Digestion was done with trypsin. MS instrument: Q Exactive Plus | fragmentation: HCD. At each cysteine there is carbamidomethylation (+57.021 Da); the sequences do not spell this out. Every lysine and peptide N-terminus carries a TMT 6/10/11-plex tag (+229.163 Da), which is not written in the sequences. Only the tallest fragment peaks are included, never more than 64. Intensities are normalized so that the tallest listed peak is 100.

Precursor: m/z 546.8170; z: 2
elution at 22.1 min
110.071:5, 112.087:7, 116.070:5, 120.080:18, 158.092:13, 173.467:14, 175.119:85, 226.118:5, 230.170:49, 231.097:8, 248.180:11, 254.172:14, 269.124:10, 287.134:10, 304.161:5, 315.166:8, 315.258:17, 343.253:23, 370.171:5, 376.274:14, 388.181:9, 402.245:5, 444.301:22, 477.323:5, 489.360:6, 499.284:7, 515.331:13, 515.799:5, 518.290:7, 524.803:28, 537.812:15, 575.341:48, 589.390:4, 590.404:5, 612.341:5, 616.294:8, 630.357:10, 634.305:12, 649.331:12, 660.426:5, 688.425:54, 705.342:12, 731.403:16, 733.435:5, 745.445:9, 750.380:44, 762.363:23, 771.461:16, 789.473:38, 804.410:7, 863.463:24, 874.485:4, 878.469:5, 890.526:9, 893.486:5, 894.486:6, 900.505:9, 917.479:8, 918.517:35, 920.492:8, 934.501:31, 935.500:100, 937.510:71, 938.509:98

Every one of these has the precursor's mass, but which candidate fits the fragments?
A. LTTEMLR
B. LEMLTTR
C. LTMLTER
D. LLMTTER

Choice C, LTMLTER. Matched b and y ion counts: 6 for A, 4 for B, 11 for C and 7 for D.

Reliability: confident
Fragment annotation: 112.087 immonium R-NH3; 158.092 y1-NH3; 175.119 y1; 230.170 intact tag; 287.134 y2-NH3; 304.161 y2; 315.258 a1; 343.253 b1; 388.181 y3-NH3; 444.301 b2; 518.290 y4; 537.812 p-H2O++; 575.341 b3; 649.331 y5; 660.426 a4; 688.425 b4; 750.380 y6; 771.461 b5-H2O; 789.473 b5; 900.505 b6-H2O; 918.517 b6